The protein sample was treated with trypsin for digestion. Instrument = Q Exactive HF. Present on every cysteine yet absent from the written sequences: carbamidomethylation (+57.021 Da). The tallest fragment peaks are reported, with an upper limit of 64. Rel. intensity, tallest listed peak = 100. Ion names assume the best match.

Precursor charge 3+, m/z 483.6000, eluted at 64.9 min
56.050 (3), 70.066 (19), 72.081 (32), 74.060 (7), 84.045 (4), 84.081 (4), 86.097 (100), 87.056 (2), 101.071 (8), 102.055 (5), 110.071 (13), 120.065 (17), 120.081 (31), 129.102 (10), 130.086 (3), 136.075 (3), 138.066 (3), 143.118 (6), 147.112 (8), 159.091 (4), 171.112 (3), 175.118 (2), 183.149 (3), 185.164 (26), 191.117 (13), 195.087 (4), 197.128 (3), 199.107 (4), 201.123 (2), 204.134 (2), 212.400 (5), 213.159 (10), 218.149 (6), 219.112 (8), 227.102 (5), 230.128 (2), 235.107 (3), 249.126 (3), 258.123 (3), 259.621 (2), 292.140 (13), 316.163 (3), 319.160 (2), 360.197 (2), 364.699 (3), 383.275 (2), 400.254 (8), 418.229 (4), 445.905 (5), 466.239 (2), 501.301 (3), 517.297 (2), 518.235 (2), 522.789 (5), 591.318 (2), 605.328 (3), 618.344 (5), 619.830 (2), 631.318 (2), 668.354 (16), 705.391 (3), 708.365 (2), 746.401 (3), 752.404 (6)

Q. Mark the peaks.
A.
y1	147.11
y1²⁺	74.06
y4	400.25
y5	501.30
y7	705.39
y10²⁺	522.79
y11²⁺	591.32
y12²⁺	619.83
y13²⁺	668.35
y13³⁺	445.91
b6	631.32
b6²⁺	316.16
y1-H2O	129.10
y1-NH3	130.09
a2	183.15
int(LG-CO)	143.12
int(LG)	171.11
int(GH)	195.09
int(TP)	199.11
int(PE)	227.10
int(PGH)	292.14
int(PGHPE)	518.24
imm(P)	70.07
imm(V)	72.08
imm(E-H2O)	84.05
imm(K-NH3)	84.08
imm(L/I)	86.10
imm(E)	102.06
imm(H)	110.07
imm(F)	120.08

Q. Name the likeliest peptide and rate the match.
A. LPGHPELGFTPGVK, probability 99%